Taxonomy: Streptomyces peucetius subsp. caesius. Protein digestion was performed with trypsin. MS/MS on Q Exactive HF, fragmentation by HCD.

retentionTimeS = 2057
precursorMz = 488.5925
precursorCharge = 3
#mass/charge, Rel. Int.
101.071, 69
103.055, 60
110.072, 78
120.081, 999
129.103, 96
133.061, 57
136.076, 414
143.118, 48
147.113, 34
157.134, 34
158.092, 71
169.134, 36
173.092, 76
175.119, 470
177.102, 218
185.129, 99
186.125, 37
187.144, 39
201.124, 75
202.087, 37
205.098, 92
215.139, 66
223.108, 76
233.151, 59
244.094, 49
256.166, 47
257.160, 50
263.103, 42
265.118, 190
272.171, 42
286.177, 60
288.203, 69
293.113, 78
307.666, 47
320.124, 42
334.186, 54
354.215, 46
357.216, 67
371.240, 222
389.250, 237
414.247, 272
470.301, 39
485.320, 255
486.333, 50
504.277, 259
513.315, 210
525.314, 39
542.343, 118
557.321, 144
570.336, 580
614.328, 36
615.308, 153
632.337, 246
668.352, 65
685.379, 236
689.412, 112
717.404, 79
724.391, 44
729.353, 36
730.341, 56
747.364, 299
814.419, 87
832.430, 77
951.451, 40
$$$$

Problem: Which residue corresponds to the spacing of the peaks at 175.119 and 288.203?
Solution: Peak-to-peak difference 113.084; matches leucine or isoleucine (L/I), residue mass 113.084.

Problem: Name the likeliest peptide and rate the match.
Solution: RVTGVGFDQDTLR (very strong, 99%)

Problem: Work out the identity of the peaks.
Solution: {"y1+": 175.12, "y2+": 288.20, "y3+": 389.25, "y4+": 504.28, "y5+": 632.34, "y6+": 747.36, "y8+": 951.45, "b4+": 414.25, "b5+": 513.32, "b5++": 257.16, "b6+": 570.34, "b7+": 717.40, "b8+": 832.43, "y1-NH3+": 158.09, "y3-H2O+": 371.24, "y3-H2O++": 186.13, "y5-H2O+": 614.33, "y5-NH3+": 615.31, "y5-H2O++": 307.67, "y6-H2O+": 729.35, "y6-NH3+": 730.34, "b2-NH3++": 120.08, "b8-H2O+": 814.42, "a5+": 485.32, "a6+": 542.34, "a7+": 689.41, "GF-CO internal": 177.10, "TL-CO internal": 187.14, "VT internal": 201.12, "GF internal": 205.10, "TL internal": 215.14, "DQ internal": 244.09, "FD internal": 263.10, "GFD internal": 320.12, "VTGV internal": 357.22, "Imm-Q": 101.07}

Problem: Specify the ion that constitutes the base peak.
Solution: Ion: b2-NH3++. m/z: 120.081. Corresponds to the first 2 residues (RV), charge 2+ after loss of ammonia.

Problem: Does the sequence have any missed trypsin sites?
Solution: 1, after R1.

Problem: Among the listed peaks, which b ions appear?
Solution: b4, b5, b6, b7 and b8.